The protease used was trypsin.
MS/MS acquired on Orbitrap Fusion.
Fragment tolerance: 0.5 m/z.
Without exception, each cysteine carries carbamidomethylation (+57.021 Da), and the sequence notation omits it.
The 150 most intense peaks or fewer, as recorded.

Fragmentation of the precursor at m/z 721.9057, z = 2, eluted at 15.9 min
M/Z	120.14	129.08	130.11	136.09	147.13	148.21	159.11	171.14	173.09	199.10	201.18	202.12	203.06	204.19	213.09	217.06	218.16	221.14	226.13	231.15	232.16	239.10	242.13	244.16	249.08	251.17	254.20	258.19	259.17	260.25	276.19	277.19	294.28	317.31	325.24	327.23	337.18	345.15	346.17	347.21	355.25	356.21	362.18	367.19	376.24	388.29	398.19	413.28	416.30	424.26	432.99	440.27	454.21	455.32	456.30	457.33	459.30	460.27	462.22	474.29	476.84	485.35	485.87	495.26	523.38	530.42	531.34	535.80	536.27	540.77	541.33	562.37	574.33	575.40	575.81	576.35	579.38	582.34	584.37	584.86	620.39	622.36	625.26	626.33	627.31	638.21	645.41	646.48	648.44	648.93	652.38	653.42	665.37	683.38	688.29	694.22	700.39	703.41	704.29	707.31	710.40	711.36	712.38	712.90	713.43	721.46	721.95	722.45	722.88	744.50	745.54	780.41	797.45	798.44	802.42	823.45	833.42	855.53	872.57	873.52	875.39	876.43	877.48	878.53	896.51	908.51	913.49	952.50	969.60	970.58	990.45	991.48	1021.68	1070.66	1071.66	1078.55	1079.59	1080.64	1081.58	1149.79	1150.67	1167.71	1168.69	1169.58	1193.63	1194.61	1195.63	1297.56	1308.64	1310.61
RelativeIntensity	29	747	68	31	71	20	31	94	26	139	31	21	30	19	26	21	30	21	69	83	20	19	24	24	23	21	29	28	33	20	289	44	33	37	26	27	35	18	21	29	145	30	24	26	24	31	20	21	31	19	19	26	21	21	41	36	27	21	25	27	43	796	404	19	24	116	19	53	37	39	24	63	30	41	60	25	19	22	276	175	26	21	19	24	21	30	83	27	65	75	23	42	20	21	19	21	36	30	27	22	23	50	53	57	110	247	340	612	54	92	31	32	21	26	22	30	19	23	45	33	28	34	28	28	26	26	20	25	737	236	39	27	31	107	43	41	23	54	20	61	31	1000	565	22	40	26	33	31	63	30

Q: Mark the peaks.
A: 147.13 is y1 +K | 317.31 is y3 +GL | 388.29 is y4 +A | 459.30 is y5 +A | 530.42 is y6 +A | 645.41 is y7 +D | 744.50 is y8 +V | 872.57 is y9 +Q | 969.60 is y10 +P | 485.35 is y10²⁺ | 1070.66 is y11 +T | 1167.71 is y12 +P | 584.37 is y12²⁺ | 276.19 is b2 +FK | 474.29 is b4 +PT | 798.44 is b7 +PQV | 913.49 is b8 +D | 129.08 is y1-H2O | 855.53 is y9-NH3 | 258.19 is b2-H2O | 259.17 is b2-NH3 | 355.25 is b3-H2O | 456.30 is b4-H2O | 896.51 is b8-NH3 | 531.34 is y6 M+1 | 646.48 is y7 M+1 | 745.54 is y8 M+1 | 970.58 is y10 M+1 | 1071.66 is y11 M+1 | 1168.69 is y12 M+1

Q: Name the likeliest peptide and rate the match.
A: FKPTPQVDAAAGLK
Conf.: near certain

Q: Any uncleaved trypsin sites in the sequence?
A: The peptide contains none.

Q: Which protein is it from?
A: Probable translation initiation factor IF-2 (infB, A9A2Z7), residues 296 to 309.

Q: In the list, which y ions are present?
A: y1, y3, y4, y5, y6, y7, y8, y9, y10, y11 and y12.

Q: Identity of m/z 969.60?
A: It is y10 at m/z 969.60: the last 10 residues (PQVDAAAGLK), charge 1+.